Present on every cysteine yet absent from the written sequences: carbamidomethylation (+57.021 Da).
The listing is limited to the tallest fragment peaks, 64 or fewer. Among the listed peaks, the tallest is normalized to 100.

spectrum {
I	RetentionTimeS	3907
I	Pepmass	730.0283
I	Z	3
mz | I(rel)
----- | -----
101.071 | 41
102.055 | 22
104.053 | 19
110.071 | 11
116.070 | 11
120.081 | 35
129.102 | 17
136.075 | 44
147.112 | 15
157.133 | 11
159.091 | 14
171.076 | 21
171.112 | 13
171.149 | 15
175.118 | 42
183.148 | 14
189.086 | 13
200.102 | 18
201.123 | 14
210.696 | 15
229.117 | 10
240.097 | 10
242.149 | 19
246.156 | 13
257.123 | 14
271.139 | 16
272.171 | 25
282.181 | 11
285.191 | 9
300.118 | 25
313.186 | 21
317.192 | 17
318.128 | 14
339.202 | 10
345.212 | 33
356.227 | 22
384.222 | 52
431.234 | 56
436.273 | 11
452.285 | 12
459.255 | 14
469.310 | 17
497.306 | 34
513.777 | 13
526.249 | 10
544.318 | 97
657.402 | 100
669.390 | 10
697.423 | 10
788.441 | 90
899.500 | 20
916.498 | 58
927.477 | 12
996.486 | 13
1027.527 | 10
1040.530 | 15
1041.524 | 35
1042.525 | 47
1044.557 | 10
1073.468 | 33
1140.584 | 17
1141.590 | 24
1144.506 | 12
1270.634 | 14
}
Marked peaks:
657.40  y6
544.32  y5
788.44  y7
916.50  y8
431.23  y4
384.22  b5
175.12  y1
101.07  imm Q
497.31  b6
1073.47  b12
356.23  a5
313.19  b4
242.15  b3
104.05  imm M
200.10  int(AQ)
317.19  y3
469.31  a6
271.14  int(GAAA)
257.12  int(QQ)
246.16  y2
171.11  b2
1144.51  b13
1027.53  y9-NH3
1044.56  y9
285.19  a4
Top hit: LGAAALGSDDSDAQQMLLNAAR
Probability correct: 99%
Modifications: none | Matched intensity: 55% | Bonds covered: 15 of 21 | Precursor neutral mass: 2187.063 Da | Stretches of unproven order: L1-G2, G7-D12

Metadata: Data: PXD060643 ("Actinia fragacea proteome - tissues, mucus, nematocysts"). Taxon: Actinia fragacea. Conditions of this sample: material: nematocysts; extract: SDT buffer protein extract, trypsin digest. Enzyme: trypsin. Acquisition instrument: Q Exactive HF.